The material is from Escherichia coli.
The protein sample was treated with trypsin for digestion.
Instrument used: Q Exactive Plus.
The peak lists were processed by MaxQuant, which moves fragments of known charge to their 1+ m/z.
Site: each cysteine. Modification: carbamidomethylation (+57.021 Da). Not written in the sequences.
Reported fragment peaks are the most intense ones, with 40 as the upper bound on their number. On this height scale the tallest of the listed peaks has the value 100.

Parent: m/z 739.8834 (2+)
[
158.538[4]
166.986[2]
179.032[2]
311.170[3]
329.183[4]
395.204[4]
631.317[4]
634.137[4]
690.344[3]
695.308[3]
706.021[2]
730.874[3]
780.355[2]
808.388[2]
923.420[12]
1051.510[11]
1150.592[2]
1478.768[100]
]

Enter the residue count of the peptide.
13 amino acid residues.

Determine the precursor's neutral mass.
A neutral mass of 1477.752 Da follows from (m/z − 1.00728) × 2.

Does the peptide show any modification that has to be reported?
No modifications to list.

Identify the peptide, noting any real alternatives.
VTQVKDLANDGYR - 99%

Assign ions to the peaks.
311.170 b3-H2O, 329.183 b3, 395.204 y3, 631.317 y11-NH3^2+, 690.344 y12^2+, 695.308 y6, 730.874 prec-H2O^2+, 808.388 y7, 923.420 y8, 1051.510 y9, 1150.592 y10